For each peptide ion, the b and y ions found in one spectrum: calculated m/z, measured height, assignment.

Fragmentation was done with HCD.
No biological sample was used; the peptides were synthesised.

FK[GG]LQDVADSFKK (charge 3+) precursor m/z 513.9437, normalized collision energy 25
BEGIN PEAKS
147.113 [5] = y(1)
255.158 [5] = y(4)++
275.208 [3] = y(2)
312.671 [6] = y(5)++
316.182 [3] = b(4)++
348.190 [19] = y(6)++
373.695 [26] = b(5)++
390.214 [12] = b(2)
397.724 [20] = y(7)++
422.276 [3] = y(3)
423.229 [12] = b(6)++
455.237 [4] = y(8)++
458.748 [3] = b(7)++
503.298 [7] = b(3)
509.308 [17] = y(4)
516.261 [2] = b(8)++
519.267 [4] = y(9)++
575.809 [25] = y(10)++
624.335 [46] = y(5)
631.356 [7] = b(4)
695.372 [100] = y(6)
696.878 [8] = y(11)++
746.383 [73] = b(5)
794.441 [7] = y(7)
845.452 [15] = b(6)
909.468 [9] = y(8)
916.489 [2] = b(7)
1031.516 [1] = b(8)
1265.616 [2] = b(10)
END PEAKS

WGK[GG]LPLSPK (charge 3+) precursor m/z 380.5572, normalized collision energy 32
BEGIN PEAKS
147.113 [24] = y(1)
243.627 [1] = b(3)++
244.108 [7] = b(2)
244.166 [100] = y(2)
271.171 [34] = y(5)++
300.169 [5] = b(4)++
331.198 [77] = y(3)
444.282 [22] = y(4)
486.246 [26] = b(3)
497.279 [2] = b(8)++
541.334 [89] = y(5)
599.330 [9] = b(4)
654.419 [18] = y(6)
END PEAKS

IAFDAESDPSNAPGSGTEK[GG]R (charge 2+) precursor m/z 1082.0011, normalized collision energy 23
BEGIN PEAKS
175.119 [8] = y(1)
417.257 [5] = y(2)
447.224 [5] = b(4)
647.304 [14] = b(6)
734.336 [9] = b(7)
849.362 [72] = b(8)
858.893 [16] = y(16)++
916.406 [9] = y(17)++
945.475 [100] = y(8)
989.940 [19] = y(18)++
1016.512 [20] = y(9)
1025.459 [7] = y(19)++
1130.555 [9] = y(10)
1147.490 [9] = b(11)
1218.527 [58] = b(12)
1314.640 [96] = y(12)
1516.699 [13] = y(14)
END PEAKS

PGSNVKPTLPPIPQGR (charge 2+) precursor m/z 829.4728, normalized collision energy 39
BEGIN PEAKS
155.081 [13] = b(2)
175.119 [12] = y(1)
232.140 [4] = y(2)
242.114 [12] = b(3)
356.156 [36] = b(4)
455.225 [17] = b(5)
457.252 [18] = y(4)
583.320 [4] = b(6)
667.389 [6] = y(6)
764.441 [51] = y(7)
877.525 [5] = y(8)
978.573 [5] = y(9)
1075.626 [100] = y(10)
1203.721 [19] = y(11)
1302.789 [4] = y(12)
END PEAKS

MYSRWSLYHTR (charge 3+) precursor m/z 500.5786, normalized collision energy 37
BEGIN PEAKS
175.119 [35] = y(1)
207.116 [14] = y(3)++
276.167 [24] = y(2)
288.648 [5] = y(4)++
295.111 [3] = b(2)
413.226 [43] = y(3)
481.746 [2] = y(7)++
538.244 [7] = b(4)
559.796 [4] = y(8)++
576.289 [40] = y(4)
603.312 [67] = y(9)++
684.844 [100] = y(10)++
689.373 [12] = y(5)
724.324 [1] = b(5)
776.405 [18] = y(6)
811.356 [12] = b(6)
924.440 [7] = b(7)
962.484 [17] = y(7)
1087.503 [2] = b(8)
END PEAKS

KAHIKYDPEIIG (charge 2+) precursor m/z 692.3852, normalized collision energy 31
BEGIN PEAKS
189.123 [19] = y(2)
200.139 [4] = b(2)
302.207 [2] = y(3)
337.198 [8] = b(3)
428.737 [3] = b(7)++
450.282 [16] = b(4)
477.264 [3] = b(8)++
528.303 [7] = y(5)
541.785 [65] = b(9)++
578.377 [4] = b(5)
592.819 [2] = y(10)++
598.327 [100] = b(10)++
628.338 [1] = y(11)++
654.869 [18] = b(11)++
741.441 [4] = b(6)
856.468 [22] = b(7)
934.488 [2] = y(8)
1082.563 [17] = b(9)
1184.631 [1] = y(10)
1195.647 [17] = b(10)
END PEAKS

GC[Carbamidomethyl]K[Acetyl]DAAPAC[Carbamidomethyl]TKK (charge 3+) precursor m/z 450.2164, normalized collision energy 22
BEGIN PEAKS
147.113 [4] = y(1)
218.059 [15] = b(2)
287.618 [6] = b(5)++
323.137 [7] = b(6)++
352.692 [100] = y(6)++
371.663 [5] = b(7)++
376.255 [1] = y(3)
388.165 [5] = b(3)
388.210 [6] = y(7)++
423.729 [10] = y(8)++
481.242 [26] = y(9)++
503.192 [9] = b(4)
536.286 [10] = y(4)
566.295 [78] = y(10)++
574.229 [49] = b(5)
607.323 [11] = y(5)
645.266 [27] = b(6)
704.376 [73] = y(6)
775.413 [2] = y(7)
846.450 [1] = y(8)
END PEAKS

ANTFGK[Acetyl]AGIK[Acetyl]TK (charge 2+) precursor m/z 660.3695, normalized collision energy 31
BEGIN PEAKS
147.113 [6] = y(1)
186.087 [33] = b(2)
248.160 [17] = y(2)
287.135 [31] = b(3)
415.261 [3] = y(7)++
418.266 [35] = y(3)
434.203 [2] = b(4)
443.771 [3] = y(8)++
491.225 [2] = b(5)
517.306 [8] = y(9)++
531.350 [7] = y(4)
567.830 [4] = y(10)++
588.372 [50] = y(5)
659.409 [70] = y(6)
661.330 [3] = b(6)
829.514 [21] = y(7)
886.536 [100] = y(8)
902.473 [4] = b(9)
1033.604 [40] = y(9)
1134.652 [15] = y(10)
END PEAKS

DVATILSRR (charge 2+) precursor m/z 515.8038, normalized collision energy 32
BEGIN PEAKS
175.119 [35] = y(1)
215.103 [37] = b(2)
266.172 [2] = y(4)++
286.140 [14] = b(3)
322.714 [4] = y(5)++
331.220 [2] = y(2)
373.238 [13] = y(6)++
387.187 [12] = b(4)
408.756 [30] = y(7)++
418.252 [7] = y(3)
458.290 [100] = y(8)++
500.271 [2] = b(5)
531.336 [14] = y(4)
613.356 [1] = b(6)
644.420 [8] = y(5)
745.468 [10] = y(6)
816.505 [10] = y(7)
856.489 [9] = b(8)
END PEAKS

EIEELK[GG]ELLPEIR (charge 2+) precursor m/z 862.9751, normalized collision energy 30
BEGIN PEAKS
175.119 [6] = y(1)
243.134 [6] = b(2)
288.203 [13] = y(2)
372.177 [10] = b(3)
417.246 [3] = y(3)
501.219 [14] = b(4)
514.298 [100] = y(4)
556.327 [5] = y(8)++
612.869 [5] = y(9)++
614.303 [8] = b(5)
627.382 [31] = y(5)
677.390 [2] = y(10)++
740.466 [20] = y(6)
741.912 [4] = y(11)++
798.454 [1] = y(12)++
856.441 [7] = b(6)
869.509 [39] = y(7)
985.484 [3] = b(7)
1098.568 [5] = b(8)
1111.647 [29] = y(8)
1211.652 [8] = b(9)
1224.731 [11] = y(9)
1353.774 [6] = y(10)
1482.816 [4] = y(11)
END PEAKS

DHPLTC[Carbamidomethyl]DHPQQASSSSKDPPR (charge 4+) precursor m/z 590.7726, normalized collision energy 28
BEGIN PEAKS
175.119 [5] = y(1)
253.093 [92] = b(2)
350.193 [3] = y(6)++
369.224 [76] = y(3)
462.232 [7] = y(13)+++
463.230 [1] = b(4)
484.251 [7] = y(4)
488.701 [3] = b(8)++
612.346 [3] = y(5)
633.287 [7] = y(17)+++
664.622 [16] = b(18)+++
665.286 [12] = b(11)++
670.981 [8] = y(18)+++
692.844 [12] = y(13)++
699.378 [3] = y(6)
703.332 [100] = y(19)+++
724.308 [8] = b(6)
761.374 [4] = y(14)++
786.410 [3] = y(7)
898.903 [3] = y(16)++
949.427 [8] = y(17)++
976.394 [3] = b(8)
1005.969 [4] = y(18)++
END PEAKS